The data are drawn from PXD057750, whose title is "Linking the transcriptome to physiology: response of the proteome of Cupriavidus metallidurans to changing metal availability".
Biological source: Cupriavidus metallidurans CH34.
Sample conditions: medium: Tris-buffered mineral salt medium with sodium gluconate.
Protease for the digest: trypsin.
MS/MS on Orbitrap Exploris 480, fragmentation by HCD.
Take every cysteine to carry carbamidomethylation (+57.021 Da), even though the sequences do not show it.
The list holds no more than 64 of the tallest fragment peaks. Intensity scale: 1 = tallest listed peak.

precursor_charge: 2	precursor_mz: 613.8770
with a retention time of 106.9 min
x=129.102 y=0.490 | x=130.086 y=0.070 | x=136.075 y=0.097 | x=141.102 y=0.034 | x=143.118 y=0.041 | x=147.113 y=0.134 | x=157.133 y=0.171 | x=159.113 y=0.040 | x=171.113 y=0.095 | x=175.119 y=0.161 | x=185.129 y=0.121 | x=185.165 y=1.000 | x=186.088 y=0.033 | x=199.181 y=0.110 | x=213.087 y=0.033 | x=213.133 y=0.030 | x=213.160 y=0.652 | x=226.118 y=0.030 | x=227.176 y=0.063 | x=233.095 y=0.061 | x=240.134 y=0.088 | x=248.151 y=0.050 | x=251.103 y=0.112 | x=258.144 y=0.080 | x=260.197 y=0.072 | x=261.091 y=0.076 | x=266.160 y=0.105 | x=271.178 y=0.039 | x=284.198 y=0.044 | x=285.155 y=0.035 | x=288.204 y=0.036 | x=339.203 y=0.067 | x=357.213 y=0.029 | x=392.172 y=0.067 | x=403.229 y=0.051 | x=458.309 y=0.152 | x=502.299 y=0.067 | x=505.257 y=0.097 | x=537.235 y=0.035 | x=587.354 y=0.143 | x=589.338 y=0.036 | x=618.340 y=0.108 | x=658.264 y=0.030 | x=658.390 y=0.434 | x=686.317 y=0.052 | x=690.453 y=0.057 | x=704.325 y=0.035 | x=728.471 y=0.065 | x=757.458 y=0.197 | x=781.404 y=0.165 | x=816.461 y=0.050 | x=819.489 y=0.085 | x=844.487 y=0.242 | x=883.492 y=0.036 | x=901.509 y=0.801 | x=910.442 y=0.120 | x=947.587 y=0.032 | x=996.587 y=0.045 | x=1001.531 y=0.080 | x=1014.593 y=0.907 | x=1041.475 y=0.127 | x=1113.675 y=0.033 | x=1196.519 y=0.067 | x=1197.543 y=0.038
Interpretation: LVLGSVAEAVIR [firm, 99%]
Chemical formula: C55H99N15O16
Theoretical neutral mass: 1225.7394 Da
Precursor mass error: +0.0 ppm
Share of listed intensity explained: 60%
Backbone bonds with an ion: 10 of 11
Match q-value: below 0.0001
Protein: Universal stress protein, UspA family (uspA8, Q1LI08)
Taxon: Cupriavidus metallidurans
Labelled peaks: 143.118 (internal-LG-28); 171.113 (internal-LG); 175.119 (y1); 185.165 (a2); 213.160 (b2); 240.134 (internal-LGS-18); 258.144 (internal-LGS); 271.178 (y2-17); 284.198 (internal-AVI); 288.204 (y2); 357.213 (internal-VLGS); 458.309 (y4); 587.354 (y5); 658.390 (y6); 757.458 (y7); 844.487 (y8); 883.492 (y9-18); 901.509 (y9); 996.587 (y10-18); 1014.593 (y10); 1113.675 (y11)
Likely also present: ALMEYLLCGR, charge 2, m/z 613.31; its peaks: 185.129 (b2); 392.172 (y3); 505.257 (y4); 618.340 (y5); 781.404 (y6); 910.442 (y7)